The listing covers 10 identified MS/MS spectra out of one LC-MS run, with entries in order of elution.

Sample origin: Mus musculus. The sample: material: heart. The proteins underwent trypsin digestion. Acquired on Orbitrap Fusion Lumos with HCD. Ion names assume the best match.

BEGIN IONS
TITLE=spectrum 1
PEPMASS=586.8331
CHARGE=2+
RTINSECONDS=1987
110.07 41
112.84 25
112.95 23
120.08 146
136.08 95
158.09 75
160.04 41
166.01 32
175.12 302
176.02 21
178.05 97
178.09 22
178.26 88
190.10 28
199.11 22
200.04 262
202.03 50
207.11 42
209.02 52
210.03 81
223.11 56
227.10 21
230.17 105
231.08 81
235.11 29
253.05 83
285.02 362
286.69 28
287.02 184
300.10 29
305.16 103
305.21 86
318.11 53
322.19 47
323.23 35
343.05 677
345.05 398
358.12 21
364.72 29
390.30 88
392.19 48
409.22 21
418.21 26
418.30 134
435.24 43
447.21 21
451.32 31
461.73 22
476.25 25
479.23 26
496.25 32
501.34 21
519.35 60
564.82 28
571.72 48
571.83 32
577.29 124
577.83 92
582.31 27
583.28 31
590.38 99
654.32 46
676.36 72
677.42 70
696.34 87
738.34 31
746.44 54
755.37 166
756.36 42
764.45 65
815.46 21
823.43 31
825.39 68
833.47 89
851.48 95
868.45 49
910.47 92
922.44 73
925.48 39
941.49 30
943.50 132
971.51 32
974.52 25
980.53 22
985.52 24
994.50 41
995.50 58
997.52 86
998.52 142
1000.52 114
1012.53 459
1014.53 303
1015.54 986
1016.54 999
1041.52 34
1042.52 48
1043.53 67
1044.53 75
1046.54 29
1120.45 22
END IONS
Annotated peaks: y1+ +R (175.12) | y2+ +F (322.19) | y3+ +S (409.22) | y4+ +S (496.25) | y5+ +S (583.28) | y6+ +A (654.32) | y7+ +T (755.37) | b1+ +(+304.21)-I (418.30) | b2+ +T (519.35) | b3+ +A (590.38) | b4+ +S (677.42) | b5+ +S (764.45) | b6+ +S (851.48) | y1-NH3+ (158.09) | y2-NH3+ (305.16) | y3-NH3+ (392.19) | y4-NH3+ (479.23) | y7-NH3+ (738.34) | b2-H2O+ (501.34) | b5-H2O+ (746.44) | b6-H2O+ (833.47) | b7-H2O+ (980.53) | a1+ (390.30) | p-H2O++ (577.83) | imm(F) (120.08) | tag ion (305.21)
Interpretation: (+304.21)-ITASSSFR 0.99
Calculated mass: 1171.6522 Da | Protein's organism: Mus musculus

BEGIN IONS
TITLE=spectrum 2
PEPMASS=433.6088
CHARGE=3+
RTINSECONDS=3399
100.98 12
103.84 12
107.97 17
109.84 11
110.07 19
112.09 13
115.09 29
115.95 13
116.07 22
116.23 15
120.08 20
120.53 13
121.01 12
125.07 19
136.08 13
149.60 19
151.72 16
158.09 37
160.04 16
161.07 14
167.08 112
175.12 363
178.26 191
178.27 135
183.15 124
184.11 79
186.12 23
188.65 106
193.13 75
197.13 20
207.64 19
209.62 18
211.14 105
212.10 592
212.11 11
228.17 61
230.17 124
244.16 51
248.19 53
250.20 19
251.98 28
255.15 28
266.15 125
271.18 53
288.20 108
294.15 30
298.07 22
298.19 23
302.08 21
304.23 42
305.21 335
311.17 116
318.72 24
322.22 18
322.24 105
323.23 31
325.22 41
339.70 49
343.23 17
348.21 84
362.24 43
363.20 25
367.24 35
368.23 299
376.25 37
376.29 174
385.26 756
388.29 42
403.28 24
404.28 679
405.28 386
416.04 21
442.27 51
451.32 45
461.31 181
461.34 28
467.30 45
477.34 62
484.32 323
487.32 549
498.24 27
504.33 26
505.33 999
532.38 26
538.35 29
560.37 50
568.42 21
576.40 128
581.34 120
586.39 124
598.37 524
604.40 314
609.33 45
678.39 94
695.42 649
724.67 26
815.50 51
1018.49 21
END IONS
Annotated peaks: y1+ +R (175.12) | y2+ +I (288.20) | y3+ +P (385.26) | y3++ (193.13) | y4+ +V (484.32) | y5+ +N (598.37) | y6+ +P (695.42) | y6++ (348.21) | b1+ +(+304.21)-V (404.28) | b2+ +T (505.33) | b3+ +V (604.40) | b5+ +PN (815.50) | y1-NH3+ (158.09) | y2-NH3+ (271.18) | y3-H2O+ (367.24) | y3-NH3+ (368.23) | y4-NH3+ (467.30) | y5-NH3+ (581.34) | y6-NH3+ (678.39) | y6-NH3++ (339.70) | b2-H2O+ (487.32) | b3-H2O+ (586.39) | a1+ (376.29) | a2+ (477.34) | a3+ (576.40) | internal PI-CO (183.15) | internal PN-CO (184.11) | internal VP (197.13) | internal PI (211.14) | internal PN (212.10) | internal VPN (311.17) | imm(R-NH3) (112.09) | tag ion (305.21)
Interpretation: (+304.21)-VTVPNVPIR 0.99
Calculated mass: 1297.8043 Da

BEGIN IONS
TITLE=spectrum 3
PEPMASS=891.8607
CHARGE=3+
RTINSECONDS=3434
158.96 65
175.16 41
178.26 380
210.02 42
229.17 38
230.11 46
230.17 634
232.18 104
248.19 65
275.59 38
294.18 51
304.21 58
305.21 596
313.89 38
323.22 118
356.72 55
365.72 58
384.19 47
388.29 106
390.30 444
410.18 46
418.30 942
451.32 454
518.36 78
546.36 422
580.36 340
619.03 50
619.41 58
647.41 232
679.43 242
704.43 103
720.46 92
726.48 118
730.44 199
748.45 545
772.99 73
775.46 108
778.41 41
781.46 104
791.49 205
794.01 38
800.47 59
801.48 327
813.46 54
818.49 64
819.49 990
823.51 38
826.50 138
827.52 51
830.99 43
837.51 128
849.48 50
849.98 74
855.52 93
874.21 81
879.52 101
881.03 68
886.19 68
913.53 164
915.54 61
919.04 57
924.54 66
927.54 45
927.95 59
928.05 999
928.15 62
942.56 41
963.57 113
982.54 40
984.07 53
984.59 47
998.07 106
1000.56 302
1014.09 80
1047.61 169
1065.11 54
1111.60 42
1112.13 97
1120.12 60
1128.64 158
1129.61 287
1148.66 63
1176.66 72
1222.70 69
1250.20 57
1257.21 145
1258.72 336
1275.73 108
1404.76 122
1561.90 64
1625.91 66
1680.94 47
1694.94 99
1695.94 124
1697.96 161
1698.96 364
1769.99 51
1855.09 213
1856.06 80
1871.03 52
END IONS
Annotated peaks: y1+ +K(+304.21) (451.32) | y2+ +E (580.36) | y3+ +V (679.43) | y4+ +F (826.50) | y5+ +S (913.53) | y6+ +S (1000.56) | y7+ +E (1129.61) | y8+ +K(+304.21) (1561.90) | y8++ (781.46) | y9++ +V (830.99) | y10++ +P (879.52) | y11+ +P (1855.09) | y11++ (928.05) | y12++ +A (963.57) | y13++ +T (1014.09) | y15++ +QT (1128.64) | b1+ +(+304.21)-I (418.30) | b2+ +Q (546.36) | b3+ +T (647.41) | b4+ +T (748.45) | b5+ +A (819.49) | b9++ (772.99) | b10++ +E (837.51) | b11++ +S (881.03) | b12++ +S (924.54) | b13++ +F (998.07) | b14++ +V (1047.61) | b15++ +E (1112.13) | y6-H2O+ (982.54) | y7-H2O+ (1111.60) | y11-H2O++ (919.04) | y15-NH3++ (1120.12) | b4-H2O+ (730.44) | b5-H2O+ (801.48) | b12-H2O++ (915.54) | a1+ (390.30) | a2+ (518.36) | a3+ (619.41) | a4+ (720.46) | a5+ (791.49) | p-NH3+++ (886.19) | internal QT (230.11) | internal PPV (294.18) | internal PPVK(+304.21) (726.48) | internal PPVK(+304.21)E (855.52) | internal PPVK(+304.21)ES (942.56) | tag ion (305.21)
Interpretation: (+304.21)-IQTTAPPVK(+304.21)ESSFVEK(+304.21) 0.99
Calculated mass: 2672.5571 Da | Protein's organism: Mus musculus

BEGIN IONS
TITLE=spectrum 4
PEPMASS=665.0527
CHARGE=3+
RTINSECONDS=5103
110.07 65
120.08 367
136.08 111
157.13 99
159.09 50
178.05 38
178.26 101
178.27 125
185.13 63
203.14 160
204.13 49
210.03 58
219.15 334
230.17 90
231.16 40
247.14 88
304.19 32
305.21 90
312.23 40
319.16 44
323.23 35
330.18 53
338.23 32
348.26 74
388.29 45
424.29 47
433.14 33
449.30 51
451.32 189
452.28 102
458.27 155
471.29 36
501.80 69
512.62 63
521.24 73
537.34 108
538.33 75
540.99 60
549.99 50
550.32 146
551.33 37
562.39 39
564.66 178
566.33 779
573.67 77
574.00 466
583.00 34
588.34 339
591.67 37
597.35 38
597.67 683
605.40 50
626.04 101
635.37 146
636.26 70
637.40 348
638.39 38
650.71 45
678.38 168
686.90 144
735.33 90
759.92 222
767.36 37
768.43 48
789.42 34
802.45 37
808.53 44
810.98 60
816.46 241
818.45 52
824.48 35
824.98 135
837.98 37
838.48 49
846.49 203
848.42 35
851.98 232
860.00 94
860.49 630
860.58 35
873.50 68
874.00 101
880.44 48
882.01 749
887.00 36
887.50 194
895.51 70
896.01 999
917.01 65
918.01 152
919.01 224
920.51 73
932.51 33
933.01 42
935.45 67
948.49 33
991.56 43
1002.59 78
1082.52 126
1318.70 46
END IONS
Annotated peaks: y2+ +IA (203.14) | y9+ (991.56) | y12+ +PTE (1318.70) | b1++ +(+304.21)-R (231.16) | b3++ +LT (338.23) | b6+ +PTE (1002.59) | b6++ (501.80) | b7++ +V (551.33) | b9++ +RD (686.90) | b10++ +Y (768.43) | b11++ +L (824.98) | b12++ +A (860.49) | b13++ +A (896.01) | y2-H2O+ (185.13) | b9-NH3++ (678.38) | b10-NH3++ (759.92) | b11-NH3++ (816.46) | b12-NH3++ (851.98) | b13-H2O++ (887.00) | b13-NH3++ (887.50) | imm(Y) (136.08) | tag ion (305.21)
Interpretation: (+304.21)-RLTPTEVRDYLAAIA 0.99
Calculated mass: 1992.1329 Da | Protein's organism: Mus musculus

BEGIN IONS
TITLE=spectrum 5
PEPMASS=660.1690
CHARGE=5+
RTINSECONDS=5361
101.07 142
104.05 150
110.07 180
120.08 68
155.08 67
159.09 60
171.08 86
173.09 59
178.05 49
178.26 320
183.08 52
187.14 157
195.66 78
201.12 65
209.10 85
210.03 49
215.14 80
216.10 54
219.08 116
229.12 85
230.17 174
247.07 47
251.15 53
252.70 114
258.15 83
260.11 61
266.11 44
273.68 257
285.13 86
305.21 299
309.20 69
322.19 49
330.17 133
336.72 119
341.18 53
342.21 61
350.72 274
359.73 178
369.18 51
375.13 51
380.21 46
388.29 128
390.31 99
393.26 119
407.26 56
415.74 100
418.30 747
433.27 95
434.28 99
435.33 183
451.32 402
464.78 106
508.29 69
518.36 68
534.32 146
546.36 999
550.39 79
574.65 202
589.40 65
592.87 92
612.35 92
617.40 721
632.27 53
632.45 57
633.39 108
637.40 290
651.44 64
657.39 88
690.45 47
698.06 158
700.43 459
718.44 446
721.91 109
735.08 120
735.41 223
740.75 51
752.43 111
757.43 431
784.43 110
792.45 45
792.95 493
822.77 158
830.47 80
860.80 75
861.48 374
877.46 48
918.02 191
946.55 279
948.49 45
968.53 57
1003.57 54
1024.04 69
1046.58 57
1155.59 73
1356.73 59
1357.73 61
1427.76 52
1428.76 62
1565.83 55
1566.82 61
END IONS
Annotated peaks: y1+ +K(+304.21) (451.32) | y2+ +W (637.40) | y3+ +D (752.43) | y4++ +K(+304.21) (592.87) | y5++ +E (657.39) | y6++ +E (721.91) | y7++ +A (757.43) | y8++ +A (792.95) | y9++ +H (861.48) | y9+++ (574.65) | y10++ +I (918.02) | y10+++ (612.35) | y13++ +SGI (1046.58) | y13+++ (698.06) | y14+++ +Q (740.75) | y15+++ +M (784.43) | y16+++ +D (822.77) | b1+ +(+304.21)-L (418.30) | b2+ +Q (546.36) | b3+ +A (617.40) | b4+ +T (718.44) | b6+ +LD (946.55) | y3-NH3+ (735.41) | b4-H2O+ (700.43) | a1+ (390.31) | a2+ (518.36) | a3+ (589.40) | a4+ (690.45) | internal AT-H2O (155.08) | internal AT (173.09) | internal TL-CO (187.14) | internal LD-CO (201.12) | internal HA (209.10) | internal TL (215.14) | internal QS (216.10) | internal DM-CO (219.08) | internal LD (229.12) | internal DM (247.07) | internal IH (251.15) | internal SGI (258.15) | internal MQ (260.11) | internal IHA (322.19) | internal TLD (330.17) | internal DMQ (375.13) | imm(Q) (101.07) | imm(M) (104.05) | imm(H) (110.07) | imm(W) (159.09) | tag ion (305.21)
Interpretation: (+304.21)-LQATLDMQSGIIHAAEEK(+304.21)DWK(+304.21) 0.99
Calculated mass: 3295.8056 Da | Protein's organism: Mus musculus

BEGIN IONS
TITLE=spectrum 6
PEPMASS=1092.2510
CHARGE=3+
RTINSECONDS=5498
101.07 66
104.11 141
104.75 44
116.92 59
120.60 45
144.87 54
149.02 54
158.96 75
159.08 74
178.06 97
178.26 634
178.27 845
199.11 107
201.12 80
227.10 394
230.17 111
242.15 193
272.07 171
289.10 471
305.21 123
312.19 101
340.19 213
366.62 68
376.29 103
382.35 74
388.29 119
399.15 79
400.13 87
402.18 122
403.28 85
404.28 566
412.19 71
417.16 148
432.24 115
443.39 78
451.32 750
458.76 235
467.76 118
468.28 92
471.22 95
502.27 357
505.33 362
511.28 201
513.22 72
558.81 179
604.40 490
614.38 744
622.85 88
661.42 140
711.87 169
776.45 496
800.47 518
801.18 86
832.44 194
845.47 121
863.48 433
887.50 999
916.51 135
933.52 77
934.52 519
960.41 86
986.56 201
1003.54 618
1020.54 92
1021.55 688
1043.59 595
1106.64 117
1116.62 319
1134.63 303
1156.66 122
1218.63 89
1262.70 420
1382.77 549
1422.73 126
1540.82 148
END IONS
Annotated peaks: y1+ +K(+304.21) (451.32) | y2+ +Y (614.38) | y3+ +W (800.47) | y4+ +S (887.50) | y5+ +V (986.56) | y6+ +G (1043.59) | y7+ +I (1156.66) | y9+ +PE (1382.77) | b1+ +(+304.21)-V (404.28) | b2+ +T (505.33) | b3+ +V (604.40) | b4+ +G (661.42) | b5+ +D (776.45) | b6+ +S (863.48) | b7+ +A (934.52) | b8+ +S (1021.55) | b9+ +L (1134.63) | b10+ +Q (1262.70) | b11+ +C(+57.02) (1422.73) | b6-H2O+ (845.47) | b7-H2O+ (916.51) | b8-H2O+ (1003.54) | b9-H2O+ (1116.62) | a1+ (376.29) | a9+ (1106.64) | internal SA (159.08) | internal TP (199.11) | internal TV (201.12) | internal PE (227.10) | internal LQ (242.15) | internal QC(+57.02) (289.10) | internal PEI (340.19) | internal LQC(+57.02) (402.18) | internal QC(+57.02)Q (417.16) | imm(Q) (101.07) | tag ion (305.21)
Interpretation: (+304.21)-VTVGDSASLQC(+57.02)QLAGTPEIGVSWYK(+304.21) 0.99
Calculated mass: 3273.7201 Da | Protein's organism: Mus musculus

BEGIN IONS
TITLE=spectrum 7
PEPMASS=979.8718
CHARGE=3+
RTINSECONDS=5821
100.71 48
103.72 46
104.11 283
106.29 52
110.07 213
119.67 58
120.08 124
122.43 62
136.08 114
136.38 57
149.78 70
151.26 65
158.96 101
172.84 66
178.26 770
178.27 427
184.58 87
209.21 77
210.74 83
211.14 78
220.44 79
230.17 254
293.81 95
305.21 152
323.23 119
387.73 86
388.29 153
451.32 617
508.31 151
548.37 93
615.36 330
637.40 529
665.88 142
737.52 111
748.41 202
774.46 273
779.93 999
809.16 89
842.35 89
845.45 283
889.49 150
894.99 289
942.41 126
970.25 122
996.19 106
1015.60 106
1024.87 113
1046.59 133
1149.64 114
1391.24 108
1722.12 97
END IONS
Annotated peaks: y1+ +K(+304.21) (451.32) | y2+ +W (637.40) | y3+ +H (774.46) | y3++ (387.73) | y4+ +D (889.49) | y6+ +FL (1149.64) | b1+ +(+304.21)-K(+304.21) (737.52) | b3++ +YD (508.31) | b5++ +VD (615.36) | b6++ +T (665.88) | b8++ +LD (779.93) | b9++ +M (845.45) | b10++ +V (894.99) | imm(H) (110.07) | imm(F) (120.08) | imm(Y) (136.08) | tag ion (305.21)
Interpretation: (+304.21)-K(+304.21)YDVDTLDMVFLDHWK(+304.21) 0.99
Calculated mass: 2936.5928 Da | Protein's organism: Mus musculus

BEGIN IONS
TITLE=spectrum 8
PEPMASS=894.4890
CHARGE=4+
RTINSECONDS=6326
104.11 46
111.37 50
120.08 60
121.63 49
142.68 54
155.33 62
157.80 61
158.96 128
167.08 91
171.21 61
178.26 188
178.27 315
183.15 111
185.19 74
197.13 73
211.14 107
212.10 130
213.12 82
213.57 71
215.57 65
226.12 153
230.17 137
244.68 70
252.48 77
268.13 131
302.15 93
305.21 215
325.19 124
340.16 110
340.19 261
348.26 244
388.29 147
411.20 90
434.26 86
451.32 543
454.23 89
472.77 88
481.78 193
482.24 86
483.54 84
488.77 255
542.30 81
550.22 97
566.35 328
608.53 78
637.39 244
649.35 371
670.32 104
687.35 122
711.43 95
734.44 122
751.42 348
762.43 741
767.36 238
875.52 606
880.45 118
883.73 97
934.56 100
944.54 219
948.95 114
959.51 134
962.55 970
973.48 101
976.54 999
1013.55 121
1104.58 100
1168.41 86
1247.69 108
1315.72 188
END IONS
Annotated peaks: y1+ +K(+304.21) (451.32) | y2+ +D (566.35) | y3+ +A (637.39) | y4+ +N (751.42) | y6+ +PQ (976.54) | y6++ (488.77) | y9+ +PLE (1315.72) | b1+ +(+304.21)-E (434.26) | b4+ +TGG (649.35) | b5+ +L (762.43) | b6+ +L (875.52) | b7+ +S (962.55) | b10+ +PST (1247.69) | y6-NH3+ (959.51) | b7-H2O+ (944.54) | a5+ (734.44) | a7+ (934.56) | internal PL-CO (183.15) | internal PL (211.14) | internal NP (212.10) | internal PQ (226.12) | internal PFG (302.15) | internal NPL (325.19) | internal PQN (340.16) | internal PLE (340.19) | internal PQNA (411.20) | internal NPLE (454.23) | imm(F) (120.08) | tag ion (305.21)
Interpretation: (+304.21)-ETGGLLSPSTPFGASNLLVNPLEPQNADK(+304.21) 0.90
Calculated mass: 3573.9176 Da | Protein's organism: Mus musculus

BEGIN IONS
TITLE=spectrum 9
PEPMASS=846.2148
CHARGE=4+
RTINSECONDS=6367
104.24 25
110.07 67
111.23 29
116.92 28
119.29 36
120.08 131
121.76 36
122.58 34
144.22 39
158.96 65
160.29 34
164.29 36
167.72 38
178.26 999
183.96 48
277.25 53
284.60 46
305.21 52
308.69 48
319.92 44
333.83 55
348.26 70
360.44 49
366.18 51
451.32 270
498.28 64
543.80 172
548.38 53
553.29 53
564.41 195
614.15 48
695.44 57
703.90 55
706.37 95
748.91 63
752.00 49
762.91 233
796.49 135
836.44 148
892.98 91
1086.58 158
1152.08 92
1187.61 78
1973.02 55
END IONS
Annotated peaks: y1+ +K(+304.21) (451.32) | y2+ +L (564.41) | y3+ +M (695.44) | y4+ +T (796.49) | b8+ (1086.58) | b8++ (543.80) | b11++ +PNN (706.37) | b12++ +I (762.91) | b13++ +F (836.44) | b14++ +L (892.98) | b16+ +ST (1973.02) | b20++ (1152.08) | b21++ +A (1187.61) | imm(F) (120.08) | tag ion (305.21)
Interpretation: (+304.21)-RDGGIPADPNNIFLSTGASDAIVTMLK(+304.21) 0.90
Calculated mass: 3380.8259 Da | Protein's organism: Mus musculus

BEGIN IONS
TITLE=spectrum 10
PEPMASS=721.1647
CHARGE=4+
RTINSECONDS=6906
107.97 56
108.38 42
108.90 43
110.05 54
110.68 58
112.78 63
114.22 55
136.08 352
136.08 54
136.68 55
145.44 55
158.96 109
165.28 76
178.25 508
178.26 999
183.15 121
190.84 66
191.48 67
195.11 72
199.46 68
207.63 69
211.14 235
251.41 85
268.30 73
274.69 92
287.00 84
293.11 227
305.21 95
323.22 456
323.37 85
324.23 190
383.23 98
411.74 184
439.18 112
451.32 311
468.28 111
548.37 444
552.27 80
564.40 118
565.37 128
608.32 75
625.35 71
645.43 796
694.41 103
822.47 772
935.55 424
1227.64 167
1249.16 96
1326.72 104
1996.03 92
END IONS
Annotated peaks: y1+ +K(+304.21) (451.32) | y2+ +P (548.37) | y2++ (274.69) | y3+ +P (645.43) | y3++ (323.22) | b2+ +(+304.21)-FL (565.37) | b3+ +E (694.41) | b5+ +AG (822.47) | b6+ +I (935.55) | b9+ +YEV (1326.72) | internal PI-CO (183.15) | internal PP (195.11) | internal PI (211.14) | internal YE (293.11) | internal PII (324.23) | imm(Y) (136.08) | tag ion (305.21)
Interpretation: (+304.21)-FLEAGIYEVPIIITDSGNPPK(+304.21) 0.90
Calculated mass: 2880.6134 Da | Protein's organism: Mus musculus